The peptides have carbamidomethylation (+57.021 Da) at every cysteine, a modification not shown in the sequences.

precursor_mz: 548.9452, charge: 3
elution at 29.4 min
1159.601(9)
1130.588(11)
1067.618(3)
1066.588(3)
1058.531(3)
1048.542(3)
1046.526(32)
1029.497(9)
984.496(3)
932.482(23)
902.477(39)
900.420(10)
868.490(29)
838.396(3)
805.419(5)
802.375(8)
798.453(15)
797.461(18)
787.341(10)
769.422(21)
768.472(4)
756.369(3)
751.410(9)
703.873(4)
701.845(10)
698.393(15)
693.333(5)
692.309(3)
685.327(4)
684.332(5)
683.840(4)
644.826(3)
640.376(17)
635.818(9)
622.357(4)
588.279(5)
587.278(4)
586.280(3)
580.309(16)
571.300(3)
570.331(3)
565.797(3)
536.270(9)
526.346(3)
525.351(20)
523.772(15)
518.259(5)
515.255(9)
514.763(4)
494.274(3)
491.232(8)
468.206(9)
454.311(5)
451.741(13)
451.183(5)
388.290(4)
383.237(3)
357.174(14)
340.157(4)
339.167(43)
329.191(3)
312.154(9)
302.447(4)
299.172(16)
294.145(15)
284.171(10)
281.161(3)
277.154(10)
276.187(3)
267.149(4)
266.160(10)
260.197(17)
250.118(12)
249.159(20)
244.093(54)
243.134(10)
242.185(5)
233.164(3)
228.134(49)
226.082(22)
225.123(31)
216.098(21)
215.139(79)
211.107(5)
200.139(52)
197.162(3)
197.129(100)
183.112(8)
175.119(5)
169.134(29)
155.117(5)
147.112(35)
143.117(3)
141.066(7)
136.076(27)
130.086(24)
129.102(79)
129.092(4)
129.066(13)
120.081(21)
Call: Q[Deamidated]LNEINYEDHKLK [secure, 98%]
Modified residues: deamidation on Q1
Elemental formula: C72H113N19O25
Share of listed intensity explained: 43%
Bond coverage: 11 of 12
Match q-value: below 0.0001
From protein: Complement factor B (CFB, P00751)
Organism: Homo sapiens
Measured neutral mass: 1643.814 Da
Order taken from the database: Q1-L2
Fragment matches: y1-H2O+ at 129.102, y1-NH3+ at 130.086, imm. Y at 136.076, y1+ at 147.112, a2+ at 215.139, b2-H2O+ at 225.123, y2-H2O+ at 242.185, b2+ at 243.134, y2+ at 260.197, b3-H2O+ at 339.167, b3-NH3+ at 340.157, b3+ at 357.174, y3+ at 388.290, b4-H2O+ at 468.206, internal-DHKL at 494.274, y8-H2O++ at 514.763, y8-NH3++ at 515.255, y8++ at 523.772, y4+ at 525.351, y9-H2O++ at 571.300, y9++ at 580.309, y5-H2O+ at 622.357, y10-H2O++ at 635.818, y5+ at 640.376, y10++ at 644.826, y11++ at 701.845, y6-H2O+ at 751.410, y6+ at 769.422, y7+ at 932.482, y8-NH3+ at 1029.497, y8+ at 1046.526, y9+ at 1159.601

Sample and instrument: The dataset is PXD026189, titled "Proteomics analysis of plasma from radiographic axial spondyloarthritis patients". The specimen is from Homo sapiens. The sample: material: depleted plasma; treatment: adalimumab; clinical group: axial spondyloarthritis, non-responder. Protease: trypsin. Tandem mass spectra were obtained on Q Exactive HF.